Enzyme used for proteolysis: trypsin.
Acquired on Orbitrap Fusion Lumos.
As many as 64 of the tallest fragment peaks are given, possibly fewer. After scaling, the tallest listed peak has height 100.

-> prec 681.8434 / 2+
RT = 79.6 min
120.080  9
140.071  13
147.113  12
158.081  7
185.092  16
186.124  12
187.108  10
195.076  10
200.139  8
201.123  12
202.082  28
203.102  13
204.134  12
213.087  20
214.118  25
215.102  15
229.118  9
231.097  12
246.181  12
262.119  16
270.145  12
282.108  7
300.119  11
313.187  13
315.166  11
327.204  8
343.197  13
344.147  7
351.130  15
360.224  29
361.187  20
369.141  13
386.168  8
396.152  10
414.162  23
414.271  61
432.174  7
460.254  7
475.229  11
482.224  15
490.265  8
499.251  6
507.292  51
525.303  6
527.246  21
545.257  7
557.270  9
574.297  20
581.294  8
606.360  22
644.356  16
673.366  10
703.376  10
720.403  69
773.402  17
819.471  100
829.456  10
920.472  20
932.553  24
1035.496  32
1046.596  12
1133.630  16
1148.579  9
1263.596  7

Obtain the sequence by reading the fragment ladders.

Neutral precursor mass: 1361.672 Da, from m/z 681.8434 at charge 2+.

The y ions, taken from the C-terminus, build up from water plus a proton (19.018):
y1 147.113: +128.095 = K
y2 204.134: +57.021 = G
y4 414.271: +210.137 = a gap, perhaps L/I + P
y6 644.356: +230.085 = a gap, perhaps E + T
y7 773.402: +129.046 = E
y8 920.472: +147.070 = F
y9 1035.496: +115.024 = D
y10 1148.579: +113.083 = L/I
y11 1263.596: +115.017 = D
From the last y ion to the intact peptide (MH+): 99.08 = V

So far the sequence reads VDLDFE(230.085 Da)(210.137 Da)GK, with masses in place of the unread parts. L is written for L/I.

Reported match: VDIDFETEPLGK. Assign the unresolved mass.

TE accounts for the 230.085 gap (calc. 230.090).
PL accounts for the 210.137 gap (calc. 210.137).
Peptide mass: 1361.671 Da (calculated).

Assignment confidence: very strong
What each peak is:
  147.113 y1
  204.134 y2
  414.271 y4
  644.356 y6
  773.402 y7
  920.472 y8
  1035.496 y9
  1148.579 y10
  1263.596 y11
  215.102 b2
  186.124 y2-H2O
  525.303 y5-H2O
  187.108 a2
  344.147 int DID
  120.080 F immonium
Further peaks fit a co-eluting peptide: ETSNIVNVFNVK, 2+, precursor 682.36. Ions: b2 231.097, y2 246.181, y3 360.224, b4 432.174, y4 507.292, b5 545.257, y5 606.360, y6 720.403, y7 819.471, y8 932.553, y9 1046.596, y10 1133.630